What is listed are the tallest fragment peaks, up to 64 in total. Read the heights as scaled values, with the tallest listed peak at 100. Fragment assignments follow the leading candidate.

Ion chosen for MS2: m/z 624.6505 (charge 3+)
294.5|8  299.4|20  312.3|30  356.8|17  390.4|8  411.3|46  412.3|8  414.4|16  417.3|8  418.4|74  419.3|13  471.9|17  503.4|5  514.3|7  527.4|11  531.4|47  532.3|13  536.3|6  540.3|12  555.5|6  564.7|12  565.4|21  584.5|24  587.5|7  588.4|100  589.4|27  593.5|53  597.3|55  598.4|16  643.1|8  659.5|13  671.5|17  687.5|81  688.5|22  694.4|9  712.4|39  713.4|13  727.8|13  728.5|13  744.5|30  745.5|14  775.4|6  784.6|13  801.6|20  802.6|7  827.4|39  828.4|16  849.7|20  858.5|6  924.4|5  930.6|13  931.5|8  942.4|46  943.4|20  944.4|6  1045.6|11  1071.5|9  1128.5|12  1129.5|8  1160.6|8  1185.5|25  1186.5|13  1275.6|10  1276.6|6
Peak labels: 588.4 = b3+, 687.5 = b4+, 418.4 = b1+, 597.3 = y5+, 593.5 = y11++, 531.4 = b2+, 942.4 = y8+, 411.3 = y3+, 827.4 = y7+, 712.4 = y6+, 744.5 = b5+, 312.3 = y2+, 589.4 = b3+ M+1, 1185.5 = y11+, 584.5 = y11-H2O++, 688.5 = b4+ M+1, 801.6 = b6+, 849.7 = b14++, 299.4 = y5++, 943.4 = y8+ M+1, 671.5 = y13++, 471.9 = y8++, 356.8 = y6++, 828.4 = y7+ M+1, 598.4 = y5+ M+1, 414.4 = y7++, 745.5 = b5+ M+1, 713.4 = y6+ M+1, 1186.5 = y11+ M+1, 727.8 = y14++, 532.3 = b2+ M+1, 419.3 = b1+ M+1, 659.5 = a4+, 930.6 = b7+, 564.7 = y10++, 1128.5 = y10+, 540.3 = y4+, 1045.6 = b8+, 527.4 = y9-H2O++, 1275.6 = b10+, 694.4 = y6-H2O+, 1071.5 = y9+, 1160.6 = b9+, 643.1 = y12++, 390.4 = a1+, 412.3 = y3+ M+1, 1129.5 = y10+ M+1, 931.5 = b7+ M+1, 802.6 = b6+ M+1, 536.3 = y9++, 1276.6 = b10+ M+1, 924.4 = y8-H2O+, 503.4 = a2+
Best match: [iTRAQ8plex]-ILGVGGEDDDGEVHR (almost certain)
Modified residues: an iTRAQ 8-plex tag on the N-terminus
Calculated monoisotopic mass: 1870.9328 Da
Precursor error: -1.7 ppm
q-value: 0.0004

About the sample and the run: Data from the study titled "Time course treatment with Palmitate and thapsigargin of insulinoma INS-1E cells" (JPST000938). Species: Rattus rattus. Conditions of this sample: material: INS-1E insulinoma cells; strain: INS-1E. The enzyme used for digestion was trypsin. MS instrument: LTQ Orbitrap Velos | fragmentation: CID. Fragment masses are of low resolution, good to about 0.5 m/z.